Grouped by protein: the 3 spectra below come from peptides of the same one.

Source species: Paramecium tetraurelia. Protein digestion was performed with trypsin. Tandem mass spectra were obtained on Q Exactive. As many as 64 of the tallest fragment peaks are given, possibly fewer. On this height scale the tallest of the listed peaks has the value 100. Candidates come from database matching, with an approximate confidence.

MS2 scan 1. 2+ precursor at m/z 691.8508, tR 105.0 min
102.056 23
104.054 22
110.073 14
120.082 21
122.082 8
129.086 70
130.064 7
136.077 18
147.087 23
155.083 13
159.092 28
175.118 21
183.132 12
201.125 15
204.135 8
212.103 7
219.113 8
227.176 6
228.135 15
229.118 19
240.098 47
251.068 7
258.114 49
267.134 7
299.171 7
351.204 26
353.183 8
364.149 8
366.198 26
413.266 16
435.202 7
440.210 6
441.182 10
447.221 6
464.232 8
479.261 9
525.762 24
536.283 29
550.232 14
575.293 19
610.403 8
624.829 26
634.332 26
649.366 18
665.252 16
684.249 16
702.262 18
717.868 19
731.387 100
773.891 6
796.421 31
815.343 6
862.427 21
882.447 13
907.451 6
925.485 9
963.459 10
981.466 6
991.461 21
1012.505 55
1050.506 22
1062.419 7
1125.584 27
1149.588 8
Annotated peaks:
- y2, 204.135
- y3, 351.204
- y4, 479.261
- y5, 536.283
- y6, 649.366
- y7, 796.421
- y8, 925.485
- y9, 1012.505
- y10, 1125.584
- y8-H2O, 907.451
- b2-H2O, 240.098
- b3-H2O, 353.183
- b4-H2O, 440.210
- a1, 102.056
- int(LGQ), 299.171
- int(SEF), 364.149
- int(EFLG), 447.221
- Imm-F, 120.082
Hits:
  EQISEFLGQFGK - 99%

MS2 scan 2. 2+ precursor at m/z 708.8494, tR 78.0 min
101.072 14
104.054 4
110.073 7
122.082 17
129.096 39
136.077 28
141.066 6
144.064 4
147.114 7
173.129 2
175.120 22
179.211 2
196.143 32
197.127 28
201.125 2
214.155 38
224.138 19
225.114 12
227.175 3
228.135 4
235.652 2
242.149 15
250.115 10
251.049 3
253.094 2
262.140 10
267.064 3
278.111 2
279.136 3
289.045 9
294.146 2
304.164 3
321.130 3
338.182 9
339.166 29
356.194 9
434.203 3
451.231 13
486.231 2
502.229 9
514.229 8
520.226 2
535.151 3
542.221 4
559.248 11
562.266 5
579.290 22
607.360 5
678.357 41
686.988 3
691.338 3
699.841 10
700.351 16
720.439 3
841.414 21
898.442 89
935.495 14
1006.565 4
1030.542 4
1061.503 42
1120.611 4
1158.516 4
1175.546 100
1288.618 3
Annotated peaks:
- y1, 175.120
- y2, 304.164
- y3, 451.231
- y4, 579.290
- y5, 678.357
- y6, 841.414
- y7, 898.442
- y8, 1061.503
- y9, 1175.546
- y10, 1288.618
- b2, 242.149
- b3, 356.194
- y3-NH3, 434.203
- y4-NH3, 562.266
- y9-NH3, 1158.516
- b2-H2O, 224.138
- b3-H2O, 338.182
- b3-NH3, 339.166
- b4-NH3, 502.229
- b5-NH3, 559.248
- a1, 101.072
- a2, 214.155
- parent-H2O++, 699.841
- int(LN), 228.135
- int(NY), 278.111
- Imm-Y, 136.077
Hits:
  QLNYGYVQFER - 99%

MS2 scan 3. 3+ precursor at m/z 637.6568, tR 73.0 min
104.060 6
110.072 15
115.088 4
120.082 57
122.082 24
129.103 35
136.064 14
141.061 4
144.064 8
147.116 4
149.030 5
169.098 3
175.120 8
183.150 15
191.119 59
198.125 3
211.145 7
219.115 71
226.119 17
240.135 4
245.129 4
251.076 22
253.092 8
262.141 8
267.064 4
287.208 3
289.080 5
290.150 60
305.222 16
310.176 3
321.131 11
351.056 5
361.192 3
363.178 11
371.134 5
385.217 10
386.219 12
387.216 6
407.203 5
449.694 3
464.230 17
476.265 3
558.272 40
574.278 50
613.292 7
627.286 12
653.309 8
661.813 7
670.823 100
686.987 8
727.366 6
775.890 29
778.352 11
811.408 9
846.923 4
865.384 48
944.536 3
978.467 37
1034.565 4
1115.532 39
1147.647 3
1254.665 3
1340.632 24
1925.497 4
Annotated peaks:
- y1, 175.120
- y4, 464.230
- y7, 778.352
- y8, 865.384
- y9, 978.467
- y10, 1115.532
- y10++, 558.272
- y12, 1340.632
- y12++, 670.823
- y13++, 727.366
- y14++, 775.890
- y15++, 811.408
- y16++, 846.923
- b2, 219.115
- b3, 290.150
- b4, 361.192
- y11-H2O++, 613.292
- y12-H2O++, 661.813
- a2, 191.119
- int(AP), 169.098
- int(PL-CO), 183.150
- int(PQ-CO), 198.125
- int(PL), 211.145
- int(PQ), 226.119
- int(AAP), 240.135
- int(PQH), 363.178
- int(LPQH), 476.265
- Imm-H, 110.072
- Imm-F, 120.082
Hits:
  AFAAPLPQHLSAQDSAMR - 99%

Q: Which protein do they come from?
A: Polyadenylate-binding protein (GSPATT00004209001, A0EDH3).

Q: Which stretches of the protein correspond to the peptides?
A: QLNYGYVQFER (150-160), AFAAPLPQHLSAQDSAMR (205-222), EQISEFLGQFGK (368-379).

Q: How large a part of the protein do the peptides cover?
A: Residues covered: 41; residues in the protein: 627; coverage: 7%.